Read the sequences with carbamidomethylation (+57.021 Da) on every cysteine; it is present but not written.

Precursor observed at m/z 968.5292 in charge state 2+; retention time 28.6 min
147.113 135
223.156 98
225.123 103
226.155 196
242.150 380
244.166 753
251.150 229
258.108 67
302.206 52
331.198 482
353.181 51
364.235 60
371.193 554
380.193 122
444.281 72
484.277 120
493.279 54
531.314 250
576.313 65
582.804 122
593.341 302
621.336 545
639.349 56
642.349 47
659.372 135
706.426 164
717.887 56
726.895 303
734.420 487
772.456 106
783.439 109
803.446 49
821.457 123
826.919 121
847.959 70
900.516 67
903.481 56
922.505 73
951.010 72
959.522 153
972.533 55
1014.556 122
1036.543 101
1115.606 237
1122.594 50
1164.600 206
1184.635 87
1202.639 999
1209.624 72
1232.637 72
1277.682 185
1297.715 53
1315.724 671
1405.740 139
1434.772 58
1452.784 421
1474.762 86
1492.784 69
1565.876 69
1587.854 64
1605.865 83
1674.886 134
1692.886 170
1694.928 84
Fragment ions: y1+ +K at 147.113, y2+ +P at 244.166, y3+ +S at 331.198, y4+ +L at 444.281, y5+ +S at 531.314, y6+ +Q at 659.372, y7+ +L at 772.456, y8+ +Q at 900.516, y9+ +N at 1014.556, y10+ +T at 1115.606, y11+ +S at 1202.639, y12+ +L at 1315.724, y13+ +H at 1452.784, y13++ at 726.895, y14+ +L at 1565.876, y14++ at 783.439, y15++ +E at 847.959, b2+ +LQ at 242.150, b3+ +E at 371.193, b4+ +L at 484.277, b5+ +H at 621.336, b6+ +L at 734.420, b7+ +S at 821.457, b8+ +T at 922.505, b9+ +N at 1036.543, b10+ +Q at 1164.600, b10++ at 582.804, b11+ +L at 1277.682, b11++ at 639.349, b12+ +Q at 1405.740, b13+ +S at 1492.784, b14+ +L at 1605.865, b15+ +S at 1692.886, y2-H2O+ at 226.155, y6-NH3+ at 642.349, y11-H2O+ at 1184.635, y12-H2O+ at 1297.715, y13-H2O+ at 1434.772, y13-H2O++ at 717.887, y16-NH3++ at 903.481, b2-NH3+ at 225.123, b3-H2O+ at 353.181, b13-H2O+ at 1474.762, b14-H2O+ at 1587.854, b15-H2O+ at 1674.886, a5+ at 593.341, a6+ at 706.426, prec-H2O++ at 959.522, int LH-CO at 223.156, int LH at 251.150, int QE at 258.108, int LHL at 364.235, int ELH at 380.193, int ELHL at 493.279
Top candidate: LQELHLSTNQLQSLSPK
Probability: 99%
Other contenders: none
Modifications: none; Molecular formula: C84H142N24O28; Monoisotopic mass: 1935.0425 Da; Precursor mass error: +0.7 ppm; Cleavages seen: 15 of 16; Neutral mass: 1935.044 Da

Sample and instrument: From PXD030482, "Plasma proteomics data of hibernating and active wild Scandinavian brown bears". The specimen is from Ursus arctos arctos. Conditions of this sample: material: blood plasma (EDTA); extract: 50K MWCO filter permeate. Digestion enzyme: trypsin. MS instrument: Q Exactive HF | fragmentation: HCD.